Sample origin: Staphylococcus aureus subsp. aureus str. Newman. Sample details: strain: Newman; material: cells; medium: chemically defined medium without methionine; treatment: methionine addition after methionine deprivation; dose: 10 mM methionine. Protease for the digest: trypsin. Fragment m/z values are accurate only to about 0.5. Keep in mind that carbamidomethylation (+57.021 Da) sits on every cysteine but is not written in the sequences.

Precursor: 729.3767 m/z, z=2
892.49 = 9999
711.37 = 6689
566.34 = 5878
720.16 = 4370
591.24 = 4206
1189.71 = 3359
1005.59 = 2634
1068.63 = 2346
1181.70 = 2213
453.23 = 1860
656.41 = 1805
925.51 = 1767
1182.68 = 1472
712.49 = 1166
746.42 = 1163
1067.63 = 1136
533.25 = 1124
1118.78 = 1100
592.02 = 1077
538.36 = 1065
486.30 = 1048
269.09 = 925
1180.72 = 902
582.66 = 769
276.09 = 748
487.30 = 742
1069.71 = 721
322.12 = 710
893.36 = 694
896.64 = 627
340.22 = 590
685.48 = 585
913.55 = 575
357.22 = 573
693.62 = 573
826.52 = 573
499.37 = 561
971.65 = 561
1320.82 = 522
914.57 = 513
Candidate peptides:
- HMALLPYVKEEQ 0.99
Mods: none
Calculated mass: 1456.7384 Da
Bond coverage: 9 of 11
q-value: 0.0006
Source protein: Small ribosomal subunit protein bS18 (rpsR, A6QE49)
Residues: 69-80
Order not fixed by the main ion series: P6-Y7, K9-E10
Labelled peaks:
276.09  y2
533.25  y4
892.49  y7
1005.59  y8
1118.78  y9
1189.71  y10
1320.82  y11
269.09  b2
340.22  b3
453.23  b4
566.34  b5
826.52  b7
925.51  b8
1182.68  b10
656.41  b11²⁺
322.12  b3-H2O
538.36  a5
720.16  precursor-H2O²⁺
893.36  y7 M+1